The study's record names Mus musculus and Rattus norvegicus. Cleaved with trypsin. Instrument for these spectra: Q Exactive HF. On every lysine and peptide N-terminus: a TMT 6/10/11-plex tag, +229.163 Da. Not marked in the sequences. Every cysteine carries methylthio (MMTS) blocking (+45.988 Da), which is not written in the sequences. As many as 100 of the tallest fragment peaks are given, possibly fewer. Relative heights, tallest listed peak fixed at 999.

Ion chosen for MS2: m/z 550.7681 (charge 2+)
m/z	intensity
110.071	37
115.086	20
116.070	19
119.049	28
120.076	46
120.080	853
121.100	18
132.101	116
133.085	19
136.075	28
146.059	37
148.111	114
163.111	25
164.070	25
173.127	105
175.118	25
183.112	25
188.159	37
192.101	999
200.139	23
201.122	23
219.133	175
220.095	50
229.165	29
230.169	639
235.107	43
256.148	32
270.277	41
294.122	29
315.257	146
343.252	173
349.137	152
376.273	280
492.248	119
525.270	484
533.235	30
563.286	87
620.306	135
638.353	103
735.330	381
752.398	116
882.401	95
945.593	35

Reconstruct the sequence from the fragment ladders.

The 2+ precursor ion, m/z 550.7681, has neutral mass 1099.522 Da.

Take a proton (1.007) as the start and read the b series from the N-terminus:
b1 343.252: +342.245 = L/I with the terminal +229.16
b2 492.248: +148.996 = C(+45.99)
b3 563.286: +71.038 = A
b4 620.306: +57.020 = G
b5 735.330: +115.024 = D
b6 882.401: +147.071 = F
Gap from the last b ion to MH+ - H2O: 200.12 = perhaps L/I + S, or T + V (order unknown)

Result: LCAGDF{200.12}, incomplete where a mass is shown. L = Leu or Ile.

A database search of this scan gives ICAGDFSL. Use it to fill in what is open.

SL weighs 200.116, for the gap of 200.12.
Its calculated mass is 1099.524 Da, and the precursor gives 1099.522.

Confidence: 99%
Ion assignments: F immonium (120.08) | y1 (132.10) | y2-H2O (201.12) | y2 (219.13) | intact tag (230.17) | a1 (315.26) | b1 (343.25) | b2 (492.25) | b3 (563.29) | b4 (620.31) | b5 (735.33) | b6 (882.40)